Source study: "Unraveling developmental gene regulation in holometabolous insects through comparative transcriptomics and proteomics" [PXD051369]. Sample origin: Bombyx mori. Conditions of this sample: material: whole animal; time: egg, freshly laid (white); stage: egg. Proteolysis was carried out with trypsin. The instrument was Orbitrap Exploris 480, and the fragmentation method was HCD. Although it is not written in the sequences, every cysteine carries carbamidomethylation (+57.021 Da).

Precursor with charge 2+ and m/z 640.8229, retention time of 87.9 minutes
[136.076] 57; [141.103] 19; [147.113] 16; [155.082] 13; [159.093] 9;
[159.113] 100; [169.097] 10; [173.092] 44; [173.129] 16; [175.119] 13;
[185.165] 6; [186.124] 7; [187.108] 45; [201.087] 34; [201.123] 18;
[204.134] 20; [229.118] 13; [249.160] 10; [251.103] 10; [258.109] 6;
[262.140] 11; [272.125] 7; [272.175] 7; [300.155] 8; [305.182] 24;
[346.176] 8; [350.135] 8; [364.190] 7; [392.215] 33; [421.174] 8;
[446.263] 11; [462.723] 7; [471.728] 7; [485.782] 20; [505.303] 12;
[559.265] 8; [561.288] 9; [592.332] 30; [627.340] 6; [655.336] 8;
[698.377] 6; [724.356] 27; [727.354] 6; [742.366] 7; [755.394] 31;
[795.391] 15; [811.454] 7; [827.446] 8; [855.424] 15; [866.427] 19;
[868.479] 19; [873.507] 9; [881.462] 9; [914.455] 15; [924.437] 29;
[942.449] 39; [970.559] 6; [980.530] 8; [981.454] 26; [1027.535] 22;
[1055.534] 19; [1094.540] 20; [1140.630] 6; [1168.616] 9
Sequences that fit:
1. SVLDAAYDAIDK, probability 99%
Molecular formula: C56H89N13O21 | Monoisotopic mass: 1279.6296 Da | Bonds covered: 9 of 11 | Precursor neutral mass: 1279.631 Da
Annotation:
136.076,immonium Y
147.113,y1
159.113,a2
169.097,b2-H2O
187.108,b2
258.109,int. DAA
262.140,y2
300.155,int. LDA
350.135,int. AYD
421.174,int. DAAY
446.263,y4
561.288,y5
724.356,y6
795.391,y7
866.427,y8
981.454,y9
1094.540,y10